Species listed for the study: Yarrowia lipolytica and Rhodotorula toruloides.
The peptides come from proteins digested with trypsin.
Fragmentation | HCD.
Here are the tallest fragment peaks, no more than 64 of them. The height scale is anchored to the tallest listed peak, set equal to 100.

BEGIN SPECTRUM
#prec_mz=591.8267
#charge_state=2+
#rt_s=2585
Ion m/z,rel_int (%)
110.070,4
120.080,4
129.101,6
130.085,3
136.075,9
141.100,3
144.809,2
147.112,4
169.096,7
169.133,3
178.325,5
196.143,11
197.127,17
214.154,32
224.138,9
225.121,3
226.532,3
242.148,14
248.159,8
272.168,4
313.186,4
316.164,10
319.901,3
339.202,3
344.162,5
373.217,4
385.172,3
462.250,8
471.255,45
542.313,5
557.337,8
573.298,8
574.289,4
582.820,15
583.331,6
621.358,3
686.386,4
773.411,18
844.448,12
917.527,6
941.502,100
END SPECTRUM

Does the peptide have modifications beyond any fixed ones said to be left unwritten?
No, none to report.

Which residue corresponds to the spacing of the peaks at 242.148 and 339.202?
That is a gap of 97.054, so it matches proline (P) (residue mass 97.053).

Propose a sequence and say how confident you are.
QLPASEALTPR
Assignment confidence: 99%
Lower-ranked matches: none found

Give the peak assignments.
* 941.502 = y9
* 471.255 = y9++
* 214.154 = a2
* 773.411 = y7
* 582.820 = prec-H2O++
* 242.148 = b2
* 844.448 = y8
* 224.138 = b2-H2O
* 462.250 = y9-H2O++
* 557.337 = y5
* 169.096 = int PA
* 686.386 = y6
* 272.168 = y2
* 373.217 = y3
* 385.172 = int PASE
* 141.100 = int PA-CO
* 339.202 = b3
* 225.121 = b2-NH3

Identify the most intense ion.
The peak at m/z 941.502 is the ion y9, which here means the last 9 residues (PASEALTPR), charge 1+.

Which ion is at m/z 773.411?
The identity of the m/z 773.411 peak is y7: the last 7 residues (SEALTPR), charge 1+.

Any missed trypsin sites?
None were missed.

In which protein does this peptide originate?
Symplekin tight junction protein C terminal-domain containing protein (FGENESH: predicted gene_9.101, A0A0K3CGS5, Rhodotorula toruloides), residues 341 to 351.